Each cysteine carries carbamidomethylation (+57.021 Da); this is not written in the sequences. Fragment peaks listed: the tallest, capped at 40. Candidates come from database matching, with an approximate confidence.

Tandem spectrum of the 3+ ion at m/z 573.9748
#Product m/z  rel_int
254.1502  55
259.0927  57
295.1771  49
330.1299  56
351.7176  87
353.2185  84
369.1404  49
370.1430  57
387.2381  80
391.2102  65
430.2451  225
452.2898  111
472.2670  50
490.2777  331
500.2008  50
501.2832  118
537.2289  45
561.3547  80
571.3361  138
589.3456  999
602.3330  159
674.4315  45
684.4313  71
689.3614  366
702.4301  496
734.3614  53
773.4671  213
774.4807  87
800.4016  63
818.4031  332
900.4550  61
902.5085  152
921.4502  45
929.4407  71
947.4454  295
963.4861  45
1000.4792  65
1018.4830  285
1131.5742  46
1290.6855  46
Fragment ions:
  430.2451 y(3) +WPK
  501.2832 y(4) +A
  602.3330 y(5) +T
  689.3614 y(6) +S
  818.4031 y(7) +E
  947.4454 y(8) +E
  1018.4830 y(9) +A
  1131.5742 y(10) +I
  391.2102 b(4)
  490.2777 b(5) +V
  589.3456 b(6) +V
  295.1771 b(6)++
  702.4301 b(7) +I
  351.7176 b(7)++
  773.4671 b(8) +A
  387.2381 b(8)++
  902.5085 b(9) +E
  800.4016 y(7)-H2O
  929.4407 y(8)-H2O
  1000.4792 y(9)-H2O
  472.2670 b(5)-H2O
  571.3361 b(6)-H2O
  561.3547 a(6)
  674.4315 a(7)
  254.1502 PGV internal
  259.0927 EE internal
  330.1299 AEE internal
  353.2185 PGVV internal
  452.2898 PGVVV internal
Peptide: HPGVVVIAEESTAWPK (near certain)
Mods: none
Monoisotopic mass: 1718.8992 Da
Intensity explained: 89%
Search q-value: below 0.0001
Species: Myxococcus xanthus
Neutral mass: 1718.903 Da
Order not fixed by the main ion series: H1-V4, W14-K16

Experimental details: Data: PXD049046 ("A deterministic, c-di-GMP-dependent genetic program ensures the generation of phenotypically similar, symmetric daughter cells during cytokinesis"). The origin of the sample is Myxococcus xanthus. Conditions of this sample: material: cells; treatment: biotin 100 µM and cephalexin 35 µg/ml; time: 4 h; medium: 1% CTT liquid medium; extract: streptavidin enrichment of biotinylated proteins, on-bead tryptic digest. The protease used was trypsin. Data were collected with HCD fragmentation on Orbitrap Exploris 480.